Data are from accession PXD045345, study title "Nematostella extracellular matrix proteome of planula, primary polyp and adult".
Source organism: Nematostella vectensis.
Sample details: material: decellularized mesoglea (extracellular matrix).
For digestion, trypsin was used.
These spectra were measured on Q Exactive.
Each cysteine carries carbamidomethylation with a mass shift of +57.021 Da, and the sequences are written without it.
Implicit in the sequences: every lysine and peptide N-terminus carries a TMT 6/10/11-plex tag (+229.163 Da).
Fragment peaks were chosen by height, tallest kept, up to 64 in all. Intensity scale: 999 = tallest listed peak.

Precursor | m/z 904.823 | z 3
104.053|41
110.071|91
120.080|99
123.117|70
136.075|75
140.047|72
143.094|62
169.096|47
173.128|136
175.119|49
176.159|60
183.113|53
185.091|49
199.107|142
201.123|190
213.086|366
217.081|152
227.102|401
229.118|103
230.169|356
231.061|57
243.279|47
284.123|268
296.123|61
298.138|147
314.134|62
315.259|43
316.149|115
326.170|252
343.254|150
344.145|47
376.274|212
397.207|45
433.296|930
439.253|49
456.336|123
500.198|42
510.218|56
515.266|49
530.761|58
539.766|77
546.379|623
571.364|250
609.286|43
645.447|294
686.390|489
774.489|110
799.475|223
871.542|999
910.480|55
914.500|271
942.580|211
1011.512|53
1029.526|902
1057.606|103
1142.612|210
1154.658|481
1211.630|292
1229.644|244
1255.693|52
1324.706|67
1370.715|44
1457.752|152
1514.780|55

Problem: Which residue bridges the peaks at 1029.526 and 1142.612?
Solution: The spacing of 113.086 matches leucine or isoleucine (L/I), whose residue mass is 113.084.

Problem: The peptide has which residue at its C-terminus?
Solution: Lysine, i.e. K.

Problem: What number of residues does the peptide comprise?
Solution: Peptide length = 21 residues.

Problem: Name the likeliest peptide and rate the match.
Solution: LLDDLDDLSLDTPDAPEVLGK - almost certain

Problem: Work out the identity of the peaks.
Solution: y6 (871.542), y2 (433.296), b7 (1029.526), y3 (546.379), b4 (686.390), y9 (1154.658), internal PE (227.102), internal PD (213.086), whole tag (230.169), y4 (645.447), b9-H2O (1211.630), b6 (914.500), internal PDA (284.123), internal PEV (326.170), b3 (571.364), b9 (1229.644), b5 (799.475), y1 (376.274), y7 (942.580), b8 (1142.612), internal LS (201.123), b11 (1457.752), internal DT (217.081), b1 (343.254), internal APE (298.138), internal TP (199.107), internal LS-CO (173.128), b2 (456.336), internal DLS (316.149), y5 (774.489), internal LD (229.118), y8 (1057.606), b10-H2O (1324.706), internal DTP (314.134), internal DTP-H2O (296.123), internal DD (231.061), internal PDAPE (510.218), b7-H2O (1011.512), internal LS-H2O (183.113), internal PEVL (439.253), internal PD-CO (185.091), internal AP (169.096), internal LDD (344.145), internal APEV (397.207), internal PDAPEV (609.286), a1 (315.259)